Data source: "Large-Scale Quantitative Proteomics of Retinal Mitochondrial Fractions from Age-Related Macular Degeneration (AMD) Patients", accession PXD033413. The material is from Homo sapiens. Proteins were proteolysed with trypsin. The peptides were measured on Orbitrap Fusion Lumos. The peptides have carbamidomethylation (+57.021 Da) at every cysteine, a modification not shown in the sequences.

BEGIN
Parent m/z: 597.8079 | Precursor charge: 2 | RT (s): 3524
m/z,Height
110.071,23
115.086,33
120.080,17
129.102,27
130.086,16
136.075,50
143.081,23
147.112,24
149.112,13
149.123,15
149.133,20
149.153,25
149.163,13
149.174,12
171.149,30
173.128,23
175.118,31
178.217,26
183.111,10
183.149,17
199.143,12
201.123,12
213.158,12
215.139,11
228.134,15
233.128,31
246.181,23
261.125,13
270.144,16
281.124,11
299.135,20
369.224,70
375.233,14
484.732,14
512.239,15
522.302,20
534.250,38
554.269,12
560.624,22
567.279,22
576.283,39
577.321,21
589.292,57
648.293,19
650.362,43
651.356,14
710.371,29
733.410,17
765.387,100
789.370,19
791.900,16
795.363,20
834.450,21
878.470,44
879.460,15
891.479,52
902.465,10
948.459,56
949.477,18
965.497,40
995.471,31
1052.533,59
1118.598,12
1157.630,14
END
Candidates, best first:
#1 AASSIDQFSIR: 0.99
Matched intensity: 31%
Backbone bonds with an ion: 8 of 10
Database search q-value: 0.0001
From protein: Golgin subfamily A member 5 (GOLGA5, Q8TBA6)
Protein positions: 676-686
Organism: Homo sapiens
Measured neutral mass: 1193.601 Da
Order not fixed by the main ion series: S9-I10
Explained peaks:
765.387  y6
1052.533  y9
589.292  precursor-NH3++
878.470  y7
650.362  y5
965.497  y8
115.086  a2
175.118  y1
143.081  b2
299.135  b4-H2O
522.302  y4
120.080  F immonium
375.233  y3